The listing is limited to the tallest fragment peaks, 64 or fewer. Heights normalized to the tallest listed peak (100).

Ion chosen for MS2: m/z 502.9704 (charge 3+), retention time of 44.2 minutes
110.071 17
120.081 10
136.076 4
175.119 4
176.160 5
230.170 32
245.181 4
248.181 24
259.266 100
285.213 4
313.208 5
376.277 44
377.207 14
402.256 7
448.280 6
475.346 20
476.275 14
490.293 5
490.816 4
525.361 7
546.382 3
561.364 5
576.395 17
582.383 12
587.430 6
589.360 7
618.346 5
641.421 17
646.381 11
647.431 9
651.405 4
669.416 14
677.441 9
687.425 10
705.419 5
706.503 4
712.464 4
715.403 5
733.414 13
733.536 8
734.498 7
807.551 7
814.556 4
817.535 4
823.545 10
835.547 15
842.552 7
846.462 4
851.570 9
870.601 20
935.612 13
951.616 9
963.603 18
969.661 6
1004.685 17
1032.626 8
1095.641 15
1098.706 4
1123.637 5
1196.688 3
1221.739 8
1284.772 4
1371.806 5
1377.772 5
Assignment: [+229.1629]-M[+15.9949]VIGSPTTVK[+229.1629]
Estimated probability: 99%
Elemental formula: C61[13C]8H121N13[15N]2O19S; Precursor mass error: +0.0 ppm; Bond coverage: 9 of 9; Source protein: Uncharacterized protein YceB (yceB, O34504); Protein's organism: Bacillus subtilis; Precursor neutral mass: 1505.889 Da
Fragment annotation:
110.071 17 unknown
120.081 10 unknown
136.076 4 unknown
175.119 4 unknown
176.160 5 unknown
230.170 32 tag ion
245.181 4 unknown
248.181 24 unknown
259.266 100 unknown
285.213 4 unknown
313.208 5 unknown
376.277 44 y1+
377.207 14 b1+
402.256 7 unknown
448.280 6 a2+
475.346 20 y2+
476.275 14 b2+
490.293 5 unknown
490.816 4 unknown
525.361 7 b3-CH4SO+
546.382 3 unknown
561.364 5 a3+
576.395 17 y3+
582.383 12 b4-CH4SO+
587.430 6 unknown
589.360 7 b3+
618.346 5 unknown
641.421 17 unknown
646.381 11 b4+
647.431 9 unknown
651.405 4 unknown
669.416 14 b5-CH4SO+
677.441 9 y4+
687.425 10 unknown
705.419 5 a5+
706.503 4 unknown
712.464 4 unknown
715.403 5 b5-H2O+
733.414 13 b5+
733.536 8 unknown
734.498 7 unknown
807.551 7 unknown
814.556 4 unknown
817.535 4 unknown
823.545 10 unknown
835.547 15 unknown
842.552 7 unknown
846.462 4 unknown
851.570 9 unknown
870.601 20 unknown
935.612 13 unknown
951.616 9 unknown
963.603 18 unknown
969.661 6 unknown
1004.685 17 unknown
1032.626 8 unknown
1095.641 15 unknown
1098.706 4 unknown
1123.637 5 unknown
1196.688 3 unknown
1221.739 8 unknown
1284.772 4 unknown
1371.806 5 unknown
1377.772 5 unknown

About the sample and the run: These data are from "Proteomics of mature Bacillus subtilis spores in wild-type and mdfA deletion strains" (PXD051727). The sample originates from Bacillus subtilis PY79. Sample details: strain: PY79; material: mature spores; extract: high pH reversed-phase peptide fraction; fraction: 6. Cleavage enzyme: trypsin. Acquisition was done on Orbitrap Fusion.